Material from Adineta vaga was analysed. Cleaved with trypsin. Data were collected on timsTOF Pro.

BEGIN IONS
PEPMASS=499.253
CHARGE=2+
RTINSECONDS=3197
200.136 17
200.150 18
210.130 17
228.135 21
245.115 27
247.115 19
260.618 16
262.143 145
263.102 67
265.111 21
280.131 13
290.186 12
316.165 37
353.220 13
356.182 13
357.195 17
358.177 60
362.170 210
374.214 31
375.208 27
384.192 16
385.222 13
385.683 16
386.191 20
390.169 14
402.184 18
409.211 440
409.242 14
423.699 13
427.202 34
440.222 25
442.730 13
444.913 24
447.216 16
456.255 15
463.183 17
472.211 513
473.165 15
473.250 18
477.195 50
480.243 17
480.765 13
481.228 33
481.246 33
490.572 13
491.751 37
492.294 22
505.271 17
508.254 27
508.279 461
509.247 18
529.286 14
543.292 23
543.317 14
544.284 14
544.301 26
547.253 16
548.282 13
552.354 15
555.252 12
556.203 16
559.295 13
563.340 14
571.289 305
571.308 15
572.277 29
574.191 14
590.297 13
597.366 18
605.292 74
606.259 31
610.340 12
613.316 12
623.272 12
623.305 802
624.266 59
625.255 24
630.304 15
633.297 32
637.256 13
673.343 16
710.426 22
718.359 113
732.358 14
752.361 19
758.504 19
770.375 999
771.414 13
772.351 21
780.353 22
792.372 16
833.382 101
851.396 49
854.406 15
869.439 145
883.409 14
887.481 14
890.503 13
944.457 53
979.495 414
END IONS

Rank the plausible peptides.
  QVFDVFDK (prob. 0.99)

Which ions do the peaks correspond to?
b2 = 228.135, y2-17 = 245.115, y2 = 262.143, internal FD = 263.102, b3-18 = 357.195, b3-17 = 358.177, internal VFD = 362.170, b3 = 375.208, y3 = 409.211, y4 = 508.279, b5-18 = 571.289, b5-17 = 572.277, y5-18 = 605.292, y5 = 623.305, b6-18 = 718.359, y6-18 = 752.361, y6 = 770.375, b7-18 = 833.382, b7 = 851.396, y7 = 869.439

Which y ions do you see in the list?
y2, y3, y4, y5, y6 and y7.